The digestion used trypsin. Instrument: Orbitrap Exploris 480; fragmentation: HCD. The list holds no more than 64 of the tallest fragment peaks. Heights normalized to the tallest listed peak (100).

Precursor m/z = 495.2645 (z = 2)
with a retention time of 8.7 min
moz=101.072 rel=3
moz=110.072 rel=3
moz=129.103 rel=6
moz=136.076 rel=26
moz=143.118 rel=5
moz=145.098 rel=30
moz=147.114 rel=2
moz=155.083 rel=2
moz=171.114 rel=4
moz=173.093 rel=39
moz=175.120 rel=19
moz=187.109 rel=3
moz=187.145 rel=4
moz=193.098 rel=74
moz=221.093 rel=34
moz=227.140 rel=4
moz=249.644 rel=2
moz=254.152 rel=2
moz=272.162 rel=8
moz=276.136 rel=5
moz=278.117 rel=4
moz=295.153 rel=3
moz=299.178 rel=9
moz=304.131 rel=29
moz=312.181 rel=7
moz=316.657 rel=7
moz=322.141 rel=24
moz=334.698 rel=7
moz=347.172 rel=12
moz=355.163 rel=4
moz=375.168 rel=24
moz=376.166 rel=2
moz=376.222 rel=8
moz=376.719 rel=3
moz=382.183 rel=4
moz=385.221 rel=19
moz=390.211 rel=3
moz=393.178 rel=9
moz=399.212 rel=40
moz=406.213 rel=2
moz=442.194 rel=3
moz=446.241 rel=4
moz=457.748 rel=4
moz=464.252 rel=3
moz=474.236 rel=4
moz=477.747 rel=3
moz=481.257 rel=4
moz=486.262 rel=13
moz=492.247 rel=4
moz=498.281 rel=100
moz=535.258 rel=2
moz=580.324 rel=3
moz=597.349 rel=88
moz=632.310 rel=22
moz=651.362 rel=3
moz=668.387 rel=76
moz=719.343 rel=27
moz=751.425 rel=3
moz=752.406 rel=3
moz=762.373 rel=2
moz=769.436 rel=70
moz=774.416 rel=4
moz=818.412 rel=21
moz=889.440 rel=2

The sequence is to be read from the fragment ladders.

Precursor record: m/z 495.2645 | charge 2+ | neutral mass 988.514 Da.

y-ion ladder, read starting at the C-terminus, from H2O plus a proton (19.018):
y1 175.120: +156.102 = R
y2 312.181: +137.061 = H
y3 399.212: +87.031 = S
y4 498.281: +99.069 = V
y5 597.349: +99.068 = V
y6 668.387: +71.038 = A
y7 769.436: +101.049 = T
How far from the last y ion to MH+? 220.09 = perhaps G + Y (order unknown)

b fragments, read from the N-terminus, starting with one proton (1.007):
b2 221.093: +220.086 = perhaps G + Y (order unknown)
b3 322.141: +101.048 = T
b4 393.178: +71.037 = A
b5 492.247: +99.069 = V

These steps get as far as <220.086>TAVVSHR, leaving the gaps open.

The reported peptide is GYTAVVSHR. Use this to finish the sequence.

The gap of 220.086 is GY, calculated 220.085.
The whole peptide comes to 988.509 Da, against 988.514 measured.

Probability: 0.99
Explained peaks: Imm-H = 110.072, Imm-Y = 136.076, int. AV-CO = 143.118, int. TA-CO = 145.098, int. TA-H2O = 155.083, int. AV = 171.114, int. TA = 173.093, y1 = 175.120, int. VS = 187.109, a2 = 193.098, b2 = 221.093, y4++ = 249.644, int. TAV-H2O = 254.152, int. TAV = 272.162, y2-NH3 = 295.153, y5++ = 299.178, b3-H2O = 304.131, y2 = 312.181, b3 = 322.141, y6++ = 334.698, b4-H2O = 375.168, y3-NH3 = 382.183, y7++ = 385.221, b4 = 393.178, y3 = 399.212, y8-H2O++ = 457.748, a5 = 464.252, b5-H2O = 474.236, y4-NH3 = 481.257, precursor-H2O++ = 486.262, b5 = 492.247, y4 = 498.281, y5-NH3 = 580.324, y5 = 597.349, y6-NH3 = 651.362, y6 = 668.387, y7-H2O = 751.425, y7-NH3 = 752.406, y7 = 769.436